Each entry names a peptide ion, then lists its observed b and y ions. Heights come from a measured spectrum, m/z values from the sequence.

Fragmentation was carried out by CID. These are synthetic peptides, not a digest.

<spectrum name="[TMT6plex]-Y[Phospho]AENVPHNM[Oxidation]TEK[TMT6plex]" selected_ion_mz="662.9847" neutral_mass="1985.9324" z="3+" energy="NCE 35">
<mz>376.2757 377.2043 434.2258 473.1999 502.7552 505.3183 544.2370 551.2816 560.7549 600.8159 606.3660 617.7764 657.8373 673.2796 691.2941 722.3586 741.8179 753.4014 757.8772 787.3225 806.3392 867.4443 886.3909 983.4437 1004.5032 1101.5560 1120.5026</mz>
<int>170 40 20 30 140 110 50 999 150 120 180 190 50 90 60 20 10 100 20 250 80 200 969 10 30 30 20</int>
<ann>"y1" "y4 2+" "y5 2+" "b1" "y6 2+" "y2" "b2" "y7 2+" "b7 2+" "y8 2+" "y3" "b8 2+" "y9 2+" "b3" "b9 2+" "y10 2+" "b10 2+" "y4" "y11 2+" "b4" "b11 2+" "y5" "b5" "b6" "y6" "y7" "b7"</ann>
</spectrum>

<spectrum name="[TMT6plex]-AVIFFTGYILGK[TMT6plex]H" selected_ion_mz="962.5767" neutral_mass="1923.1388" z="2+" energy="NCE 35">
<mz>301.2073 400.2757 513.3598 570.3561 632.8662 660.4282 683.4402 762.9424 796.5242 807.4966 812.4766 885.0419 908.5443 965.5658 1016.6090 1117.6567 1128.6292 1241.7131 1264.7251 1354.7972 1411.8187 1524.8776 1623.9460 1769.0765</mz>
<int>110 290 390 220 50 340 270 20 160 310 30 999 240 40 300 290 220 200 310 170 340 160 60 60</int>
<ann>"b1" "b2" "b3" "y3" "y9 2+" "b4" "y4" "y11 2+" "y5" "b5" "y12 2+" "b12 2+" "b6" "b7" "y7" "y8" "b8" "b9" "y9" "b10" "b11" "y11" "y12" "b12"</ann>
</spectrum>

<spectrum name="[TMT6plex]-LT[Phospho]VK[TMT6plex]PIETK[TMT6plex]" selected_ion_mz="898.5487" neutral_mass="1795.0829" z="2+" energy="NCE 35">
<mz>343.2543 360.2287 376.2757 477.3234 490.8009 524.2683 539.3273 587.3840 595.8693 606.3660 623.3367 636.9182 660.3906 710.9145 719.4501 727.4252 816.5028 980.5946 1173.7607 1190.7314 1272.8291 1319.7740 1420.8217 1453.8431</mz>
<int>130 30 400 220 40 140 30 130 20 120 100 230 60 300 60 140 999 609 599 80 899 150 50 10</int>
<ann>"b1" "y4 2+" "y1" "y2" "b4 2+" "b2" "b5 2+" "y6 2+" "b6 2+" "y3" "b3" "y7 2+" "b7 2+" "b8 2+" "y4" "y8 2+" "y5" "b4" "y6" "b6" "y7" "b7" "b8" "y8"</ann>
</spectrum>

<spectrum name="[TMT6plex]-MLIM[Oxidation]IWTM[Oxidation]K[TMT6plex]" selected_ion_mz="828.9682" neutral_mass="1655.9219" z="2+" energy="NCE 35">
<mz>361.2107 376.2757 474.2948 523.3112 535.7824 587.3788 592.3245 624.3588 648.8665 734.4142 810.4381 847.4983 923.5222 1033.5776 1070.5576 1134.6252 1183.6416 1281.6606 1296.7257</mz>
<int>210 829 450 150 30 729 50 240 10 460 999 350 170 210 340 140 160 180 170</int>
<ann>"b1" "y1" "b2" "y2" "y6 2+" "b3" "y7 2+" "y3" "y8 2+" "b4" "y4" "b5" "y5" "b6" "y6" "b7" "y7" "b8" "y8"</ann>
</spectrum>

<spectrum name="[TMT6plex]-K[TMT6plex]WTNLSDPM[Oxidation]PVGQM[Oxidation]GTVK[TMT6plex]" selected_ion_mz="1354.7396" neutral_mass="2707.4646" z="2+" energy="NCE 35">
<mz>587.4281 633.4133 965.5287 1101.6821 1161.6499 1188.7141 1303.7411 1308.6853 1405.7380 1520.7650 1547.8292 1607.7970 1743.9504</mz>
<int>41 20 61 61 61 41 999 20 489 20 41 20 61</int>
<ann>"b1" "y4" "y7" "b5" "y9" "b6" "b7" "y10" "y11" "y12" "b9" "y13" "b11"</ann>
</spectrum>

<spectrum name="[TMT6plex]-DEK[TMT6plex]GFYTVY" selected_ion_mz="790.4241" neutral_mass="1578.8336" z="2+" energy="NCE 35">
<mz>345.1971 444.7632 474.2397 518.2974 599.8290 650.3529 699.8871 831.4976 888.5191 1035.5875 1106.6084 1198.6509 1235.6510 1299.6985</mz>
<int>110 40 50 210 490 999 929 20 20 50 70 40 110 20</int>
<ann>"b1" "b4 2+" "b2" "b5 2+" "b6 2+" "b7 2+" "b8 2+" "b3" "b4" "b5" "y7" "b6" "y8" "b7"</ann>
</spectrum>